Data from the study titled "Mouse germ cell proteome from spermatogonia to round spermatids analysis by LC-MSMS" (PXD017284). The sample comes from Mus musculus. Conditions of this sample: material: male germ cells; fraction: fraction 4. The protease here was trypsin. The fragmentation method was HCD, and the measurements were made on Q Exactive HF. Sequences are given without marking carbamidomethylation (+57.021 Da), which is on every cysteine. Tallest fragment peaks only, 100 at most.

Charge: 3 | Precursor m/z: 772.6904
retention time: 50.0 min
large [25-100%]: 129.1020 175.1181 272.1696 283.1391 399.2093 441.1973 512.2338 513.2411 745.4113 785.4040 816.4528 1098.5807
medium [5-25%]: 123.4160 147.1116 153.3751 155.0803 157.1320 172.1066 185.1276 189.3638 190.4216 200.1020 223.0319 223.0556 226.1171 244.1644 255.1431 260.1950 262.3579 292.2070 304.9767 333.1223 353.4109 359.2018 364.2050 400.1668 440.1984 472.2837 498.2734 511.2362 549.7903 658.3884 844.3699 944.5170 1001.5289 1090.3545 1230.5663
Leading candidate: MNSPSQSSPGMNPGQASSVLSPR, 99%
Monoisotopic mass: 2315.0634 Da | Bond coverage: 11 of 22 | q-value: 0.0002 | From protein: Nuclear receptor coactivator 2 (Ncoa2, Q61026) | Position in protein: 467-489 | Organism: Mus musculus | Precursor neutral mass: 2315.049 Da | Residues whose order the peaks leave open: M1-S3, P4-N12, S18-V19
Marked peaks:
| m/z | ion |
|---|---|
| 175.1181 | y1 |
| 255.1431 | y2-NH3 |
| 272.1696 | y2 |
| 283.1391 | internal PGQ |
| 333.1223 | b3 |
| 359.2018 | y3 |
| 364.2050 | y7-H2O 2+ |
| 472.2837 | y4 |
| 549.7903 | y11 2+ |
| 658.3884 | y6 |
| 745.4113 | y7 |
| 816.4528 | y8 |
| 944.5170 | y9 |
| 1001.5289 | y10 |
| 1098.5807 | y11 |